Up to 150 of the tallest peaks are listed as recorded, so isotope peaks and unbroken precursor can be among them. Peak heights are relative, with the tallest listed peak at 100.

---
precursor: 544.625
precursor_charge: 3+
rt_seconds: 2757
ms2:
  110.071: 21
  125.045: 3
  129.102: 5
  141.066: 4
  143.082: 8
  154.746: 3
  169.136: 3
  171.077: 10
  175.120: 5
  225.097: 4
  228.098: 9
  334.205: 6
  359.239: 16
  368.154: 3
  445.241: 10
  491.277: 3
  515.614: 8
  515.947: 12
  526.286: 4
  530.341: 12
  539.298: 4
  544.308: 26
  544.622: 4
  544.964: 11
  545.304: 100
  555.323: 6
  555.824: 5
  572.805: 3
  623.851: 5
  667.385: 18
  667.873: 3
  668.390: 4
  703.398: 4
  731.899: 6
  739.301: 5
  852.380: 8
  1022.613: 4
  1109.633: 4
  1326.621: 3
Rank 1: (+26)-SGGASHSELIHNLRK
Est. probability: 85%
Other contenders: other [15%]
Modified residues: an acetaldehyde adduct on the N-terminus | Calculated mass: 1630.8540 Da | Intensity explained: 32% | Backbone bonds with an ion: 9 of 14 | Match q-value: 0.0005 | Species: Mus musculus | Order not shown by the fragments: S1-G2, A4-S5, N12-K15
Interpreted peaks:
* 110.071 = imm(H)
* 530.341 = y4
* 171.077 = b2
* 228.098 = b3
* 852.380 = b9
* 143.082 = a2
* 334.205 = y5(2+)
* 555.323 = y9(2+)
* 129.102 = y1-H2O
* 739.301 = b8
* 623.851 = y10(2+)
* 555.824 = y9(2+)+i
* 1109.633 = y9
* 544.622 = p(3+)
* 1022.613 = y8
* 225.097 = int SH
* 368.154 = b5-H2O

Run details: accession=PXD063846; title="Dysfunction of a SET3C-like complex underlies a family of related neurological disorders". The sample was taken from Mus musculus. Proteolysis: trypsin. The spectra were recorded with HCD fragmentation.